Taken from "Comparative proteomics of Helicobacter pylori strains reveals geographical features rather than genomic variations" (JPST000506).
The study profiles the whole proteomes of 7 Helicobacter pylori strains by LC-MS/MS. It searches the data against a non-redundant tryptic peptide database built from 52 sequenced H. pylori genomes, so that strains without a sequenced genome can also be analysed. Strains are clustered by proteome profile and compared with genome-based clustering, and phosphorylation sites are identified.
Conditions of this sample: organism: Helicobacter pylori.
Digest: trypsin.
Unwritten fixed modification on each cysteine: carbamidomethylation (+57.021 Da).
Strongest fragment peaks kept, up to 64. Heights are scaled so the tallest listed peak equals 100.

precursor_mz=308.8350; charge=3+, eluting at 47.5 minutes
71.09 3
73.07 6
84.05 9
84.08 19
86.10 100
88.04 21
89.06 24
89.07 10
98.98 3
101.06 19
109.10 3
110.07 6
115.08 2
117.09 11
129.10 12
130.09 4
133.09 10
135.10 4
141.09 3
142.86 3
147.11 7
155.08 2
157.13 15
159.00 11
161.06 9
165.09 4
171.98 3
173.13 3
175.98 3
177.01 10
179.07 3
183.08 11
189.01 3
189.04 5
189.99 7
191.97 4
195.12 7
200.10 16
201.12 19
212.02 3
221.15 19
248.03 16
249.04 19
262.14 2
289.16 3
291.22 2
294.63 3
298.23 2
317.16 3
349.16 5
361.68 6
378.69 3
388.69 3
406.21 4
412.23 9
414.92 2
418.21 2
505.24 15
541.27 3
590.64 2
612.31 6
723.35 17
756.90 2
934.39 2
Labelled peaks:
y1: 147.11
y4: 412.23
y5: 541.27
y6: 612.31
y8^2: 406.21
y1-H2O: 129.10
y1-NH3: 130.09
y5-H2O^2: 262.14
y7-NH3: 723.35
y7-H2O^2: 361.68
a2: 157.13
imm. E-H2O: 84.05
imm. K-NH3: 84.08
imm. L/I: 86.10
imm. H: 110.07
Assignment: LAQAEAGHK (very strong)
Modifications: none
Formula: C39H65N13O13
Calculated monoisotopic mass: 923.4825 Da
Mass error: +0.7 ppm
Backbone bonds with an ion: 5 of 8
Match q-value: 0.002
Species: Helicobacter pylori
Observed mass: 923.483 Da
Residues whose order the peaks leave open: A2-Q3, A6-H8